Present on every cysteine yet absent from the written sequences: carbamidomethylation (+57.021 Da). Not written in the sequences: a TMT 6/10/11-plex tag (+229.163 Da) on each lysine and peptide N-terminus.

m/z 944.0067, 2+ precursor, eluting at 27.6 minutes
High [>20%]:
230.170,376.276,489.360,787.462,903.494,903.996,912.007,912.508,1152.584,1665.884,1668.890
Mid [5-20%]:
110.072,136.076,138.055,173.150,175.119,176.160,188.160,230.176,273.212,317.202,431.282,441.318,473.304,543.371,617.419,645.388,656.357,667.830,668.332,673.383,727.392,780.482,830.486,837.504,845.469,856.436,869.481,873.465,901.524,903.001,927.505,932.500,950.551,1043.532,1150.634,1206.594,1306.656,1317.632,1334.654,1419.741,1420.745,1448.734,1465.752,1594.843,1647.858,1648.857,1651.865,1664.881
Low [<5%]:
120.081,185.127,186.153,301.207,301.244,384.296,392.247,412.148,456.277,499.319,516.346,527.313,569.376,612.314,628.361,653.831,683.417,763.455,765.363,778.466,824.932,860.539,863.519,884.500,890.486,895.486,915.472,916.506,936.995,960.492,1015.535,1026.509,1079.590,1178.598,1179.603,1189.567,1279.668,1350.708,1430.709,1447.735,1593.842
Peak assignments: 912.508 -> prec-64(2+) M+1; 230.170 -> tag ion; 912.007 -> prec-64(2+); 376.276 -> y1; 489.360 -> y2; 932.500 -> a7; 656.357 -> b4-17; 673.383 -> b4; 873.465 -> b6; 617.419 -> y3; 645.388 -> a4; 1334.654 -> b10-64; 845.469 -> a6; 473.304 -> b2; 950.551 -> y6-64; 1150.634 -> y8-64; 780.482 -> y4; 856.436 -> b6-17; 727.392 -> b5-17; 136.076 -> imm Y; 1206.594 -> b9-64; 1448.734 -> b11-64 M+1; 1043.532 -> b8-64; 317.202 -> b1; 1350.708 -> y10-64; 456.277 -> b2-17; 1447.735 -> b11-64; 527.313 -> b3-17; 960.492 -> b7; 1279.668 -> y9-64; 516.346 -> a3; 863.519 -> y5-64; 1079.590 -> y7-64; 763.455 -> y4-17
Best match: SRAEAESM[Oxidation]YQIK (99%)
PTMs: oxidation on M8
Error: +0.8 ppm
Explained intensity: 46%
Cleavages seen: 9 of 11
Species: Homo sapiens
Order not shown by the fragments: A3-E4, A5-E6

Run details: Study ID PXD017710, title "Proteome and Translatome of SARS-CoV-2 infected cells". The sample under study is from Homo sapiens. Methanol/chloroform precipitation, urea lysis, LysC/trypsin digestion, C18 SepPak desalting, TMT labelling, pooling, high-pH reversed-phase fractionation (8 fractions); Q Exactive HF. Conditions of this sample: run type: fraction series; material: cells; fraction: 3. Digestion was done with trypsin. Mass spectrometer Q Exactive HF, fragmentation HCD.